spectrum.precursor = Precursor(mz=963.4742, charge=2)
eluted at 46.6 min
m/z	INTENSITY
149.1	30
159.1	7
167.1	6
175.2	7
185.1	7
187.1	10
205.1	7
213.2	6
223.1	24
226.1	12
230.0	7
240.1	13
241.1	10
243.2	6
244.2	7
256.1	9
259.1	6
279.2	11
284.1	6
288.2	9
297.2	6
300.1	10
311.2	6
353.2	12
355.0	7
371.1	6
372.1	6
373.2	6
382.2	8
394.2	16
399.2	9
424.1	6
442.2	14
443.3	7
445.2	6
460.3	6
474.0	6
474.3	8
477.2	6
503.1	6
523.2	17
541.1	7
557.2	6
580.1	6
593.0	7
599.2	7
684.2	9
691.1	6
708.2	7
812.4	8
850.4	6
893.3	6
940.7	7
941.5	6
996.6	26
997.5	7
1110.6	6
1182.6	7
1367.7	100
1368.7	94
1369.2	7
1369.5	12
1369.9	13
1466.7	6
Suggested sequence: AATESVPC[+57.0215]NPSPLQGELR (confidence 0.99)
Mods: carbamidomethylation on C8
Calculated monoisotopic mass: 1924.9313 Da
Error: +1.3 ppm
Matched intensity: 46%
Neutral mass: 1924.934 Da
Residues the ladder does not order: A1-T3, E4-S5, P7-C8, P10-S11, P12-Q14, G15-E16
Ions assigned:
y1+: 175.2
b3-H2O+: 226.1
b3+: 244.2
y2+: 288.2
b4-H2O+: 355.0
y3-H2O+: 399.2
b5-H2O+: 442.2
b5+: 460.3
y4+: 474.3
b6-H2O+: 541.1
y12++: 684.2
y7+: 812.4
y9+: 996.6
y9+ M+1: 997.5
y10+: 1110.6
y12+: 1367.7
y12+ M+1: 1368.7
y13+: 1466.7

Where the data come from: The sample derives from Mus musculus. Conditions of this sample: strain: embryonic stem cells; material: nuclear extract; genotype: FLAG-BMAL1 expressing; treatment: anti-FLAG immunoprecipitation; extract: anti-FLAG pull-down, on-bead tryptic digest. Proteins were subjected to digestion with trypsin. Run on LTQ Orbitrap, fragmented with HCD. Fragment tolerance: 0.5 m/z.